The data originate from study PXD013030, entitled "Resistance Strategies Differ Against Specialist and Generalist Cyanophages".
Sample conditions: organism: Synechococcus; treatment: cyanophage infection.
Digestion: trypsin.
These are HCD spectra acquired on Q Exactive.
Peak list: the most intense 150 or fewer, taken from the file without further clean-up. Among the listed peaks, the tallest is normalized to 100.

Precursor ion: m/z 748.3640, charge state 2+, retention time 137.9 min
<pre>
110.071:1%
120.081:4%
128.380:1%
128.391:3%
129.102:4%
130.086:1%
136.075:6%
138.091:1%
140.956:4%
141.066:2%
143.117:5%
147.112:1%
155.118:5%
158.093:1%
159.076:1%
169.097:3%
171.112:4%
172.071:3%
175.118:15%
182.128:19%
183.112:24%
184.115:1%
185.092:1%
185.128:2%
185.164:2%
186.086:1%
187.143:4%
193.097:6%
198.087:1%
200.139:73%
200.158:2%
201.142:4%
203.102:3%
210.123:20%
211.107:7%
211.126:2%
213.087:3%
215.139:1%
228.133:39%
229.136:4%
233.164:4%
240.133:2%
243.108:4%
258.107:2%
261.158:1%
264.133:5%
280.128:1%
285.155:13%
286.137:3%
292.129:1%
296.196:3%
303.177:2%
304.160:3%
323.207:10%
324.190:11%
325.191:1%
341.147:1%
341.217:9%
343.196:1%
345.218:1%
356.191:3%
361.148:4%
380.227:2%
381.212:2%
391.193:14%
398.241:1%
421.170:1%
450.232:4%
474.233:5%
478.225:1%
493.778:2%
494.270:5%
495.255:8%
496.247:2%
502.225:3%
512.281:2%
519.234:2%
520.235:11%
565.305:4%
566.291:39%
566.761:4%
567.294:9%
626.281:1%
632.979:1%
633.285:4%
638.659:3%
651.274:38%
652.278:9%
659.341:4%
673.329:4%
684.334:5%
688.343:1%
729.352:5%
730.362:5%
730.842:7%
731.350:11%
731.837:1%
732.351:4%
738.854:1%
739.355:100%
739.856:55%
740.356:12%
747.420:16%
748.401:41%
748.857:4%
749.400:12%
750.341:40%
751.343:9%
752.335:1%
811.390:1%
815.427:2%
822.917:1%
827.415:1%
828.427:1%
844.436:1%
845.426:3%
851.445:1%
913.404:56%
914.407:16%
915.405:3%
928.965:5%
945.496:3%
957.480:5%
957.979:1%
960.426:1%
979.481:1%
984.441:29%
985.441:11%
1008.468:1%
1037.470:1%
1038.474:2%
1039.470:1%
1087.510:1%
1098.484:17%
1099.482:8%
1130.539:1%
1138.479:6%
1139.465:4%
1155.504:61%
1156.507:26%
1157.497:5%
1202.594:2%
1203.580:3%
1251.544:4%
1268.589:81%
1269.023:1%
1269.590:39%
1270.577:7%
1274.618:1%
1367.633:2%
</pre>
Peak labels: no assignments
Call: unassigned